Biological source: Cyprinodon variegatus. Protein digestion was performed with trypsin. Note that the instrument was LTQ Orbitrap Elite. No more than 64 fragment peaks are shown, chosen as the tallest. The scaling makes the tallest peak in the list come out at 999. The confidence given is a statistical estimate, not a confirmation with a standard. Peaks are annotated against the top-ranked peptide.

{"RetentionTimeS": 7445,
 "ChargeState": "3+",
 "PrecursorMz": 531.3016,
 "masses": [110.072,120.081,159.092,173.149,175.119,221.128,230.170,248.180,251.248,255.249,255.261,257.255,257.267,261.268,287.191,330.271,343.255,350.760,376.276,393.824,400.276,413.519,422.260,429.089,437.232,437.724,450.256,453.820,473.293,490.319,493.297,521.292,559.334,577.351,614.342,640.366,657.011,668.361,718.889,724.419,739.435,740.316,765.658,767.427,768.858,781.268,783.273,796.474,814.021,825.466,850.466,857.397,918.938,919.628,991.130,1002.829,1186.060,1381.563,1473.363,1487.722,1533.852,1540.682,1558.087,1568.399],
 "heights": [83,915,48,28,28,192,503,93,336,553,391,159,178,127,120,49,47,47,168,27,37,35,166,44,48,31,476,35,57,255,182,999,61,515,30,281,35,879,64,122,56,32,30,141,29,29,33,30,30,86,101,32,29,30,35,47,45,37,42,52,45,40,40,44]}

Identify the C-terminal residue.
K, that is, lysine.

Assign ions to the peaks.
376.276 is y1, 490.319 is y2, 577.351 is y3, 724.419 is y4, 825.466 is y5, 287.191 is b1, 450.256 is b2, 521.292 is b3, 668.361 is b4, 767.427 is b5, 473.293 is y2-NH3, 559.334 is y3-H2O, 850.466 is b6-H2O, 422.260 is a2, 493.297 is a3, 640.366 is a4, 739.435 is a5, 120.081 is imm. F, 230.170 is whole tag

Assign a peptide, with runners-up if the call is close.
[TMT6plex]-GYAFVTFSNK[TMT6plex]
Certainty: 99%

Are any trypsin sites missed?
The peptide contains none.

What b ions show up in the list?
b1, b2, b3, b4 and b5.